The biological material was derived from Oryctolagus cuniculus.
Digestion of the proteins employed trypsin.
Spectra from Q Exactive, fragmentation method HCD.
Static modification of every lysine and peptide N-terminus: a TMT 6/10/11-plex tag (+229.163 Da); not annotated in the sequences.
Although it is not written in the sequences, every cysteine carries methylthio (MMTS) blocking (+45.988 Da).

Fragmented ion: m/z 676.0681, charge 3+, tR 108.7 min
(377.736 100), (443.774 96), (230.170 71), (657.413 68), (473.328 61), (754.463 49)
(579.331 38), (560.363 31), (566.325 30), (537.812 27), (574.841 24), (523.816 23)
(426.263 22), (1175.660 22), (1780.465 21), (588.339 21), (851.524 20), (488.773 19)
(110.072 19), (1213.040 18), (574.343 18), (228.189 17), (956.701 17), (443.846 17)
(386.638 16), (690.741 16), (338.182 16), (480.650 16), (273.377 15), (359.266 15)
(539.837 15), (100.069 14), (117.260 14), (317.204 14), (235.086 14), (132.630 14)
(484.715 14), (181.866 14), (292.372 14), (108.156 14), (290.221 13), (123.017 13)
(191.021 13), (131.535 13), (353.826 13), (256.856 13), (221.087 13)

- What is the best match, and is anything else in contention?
  SKPDTSTPPPSPK
Conf.: 0.99

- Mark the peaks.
  * 230.170 = whole tag
* 317.204 = b1
* 377.736 = y5^2+
* 426.263 = y6^2+
* 443.774 = b4^2+
* 473.328 = y2
* 537.812 = b6^2+
* 560.363 = y3
* 579.331 = b7-18^2+
* 588.339 = b7^2+
* 657.413 = y4
* 754.463 = y5
* 851.524 = y6
* 1175.660 = b7

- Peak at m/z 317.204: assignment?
  The m/z 317.204 peak is b1, meaning the first residue (S), charge 1+.

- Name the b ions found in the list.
  b1, b4, b6 and b7.

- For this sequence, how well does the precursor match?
  The error is +5.4 ppm relative to the theoretical m/z of 676.0644.

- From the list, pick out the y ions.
  y2, y3, y4, y5 and y6.